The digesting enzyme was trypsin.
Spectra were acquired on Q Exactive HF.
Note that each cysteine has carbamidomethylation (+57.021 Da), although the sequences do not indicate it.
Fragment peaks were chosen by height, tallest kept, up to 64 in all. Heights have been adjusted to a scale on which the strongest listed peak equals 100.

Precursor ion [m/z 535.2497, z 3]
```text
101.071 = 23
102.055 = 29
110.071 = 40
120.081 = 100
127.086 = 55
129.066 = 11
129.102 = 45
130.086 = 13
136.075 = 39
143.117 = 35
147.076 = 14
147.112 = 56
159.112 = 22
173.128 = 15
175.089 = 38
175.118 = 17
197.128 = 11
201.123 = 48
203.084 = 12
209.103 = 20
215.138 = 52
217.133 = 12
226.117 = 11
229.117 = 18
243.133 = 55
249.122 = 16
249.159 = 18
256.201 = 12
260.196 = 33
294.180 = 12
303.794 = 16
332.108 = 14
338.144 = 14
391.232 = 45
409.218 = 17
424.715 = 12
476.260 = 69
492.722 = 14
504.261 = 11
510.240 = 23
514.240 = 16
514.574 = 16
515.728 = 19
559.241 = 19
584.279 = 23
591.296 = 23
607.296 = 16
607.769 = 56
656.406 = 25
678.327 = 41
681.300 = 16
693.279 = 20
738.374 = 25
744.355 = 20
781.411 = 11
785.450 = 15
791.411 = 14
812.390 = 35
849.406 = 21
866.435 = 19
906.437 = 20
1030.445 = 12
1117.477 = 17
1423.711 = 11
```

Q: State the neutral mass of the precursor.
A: Multiplying (m/z − 1.00728) by 3 gives a neutral mass of 1602.727 Da.

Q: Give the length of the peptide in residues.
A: Length: 14 residues.

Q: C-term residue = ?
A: It is arginine (R).

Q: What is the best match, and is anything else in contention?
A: IEFPSGNDHMPFGR
Match confidence: high

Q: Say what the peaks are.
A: 175.12 y1, 476.26 y4, 607.30 y5, 744.36 y6, 1030.45 y9, 515.73 y9^2, 1117.48 y10, 559.24 y10^2, 607.77 y11^2, 681.30 y12^2, 243.13 b2, 215.14 a2, 102.06 imm. E, 110.07 imm. H, 120.08 imm. F

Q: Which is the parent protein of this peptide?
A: Uncharacterized protein LOC116297563 (LOC116297563, A0A6P8HZ64, Actinia tenebrosa), residues 278 to 291; the same sequence is also encoded elsewhere (other genes: 1).

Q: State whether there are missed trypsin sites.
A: None present.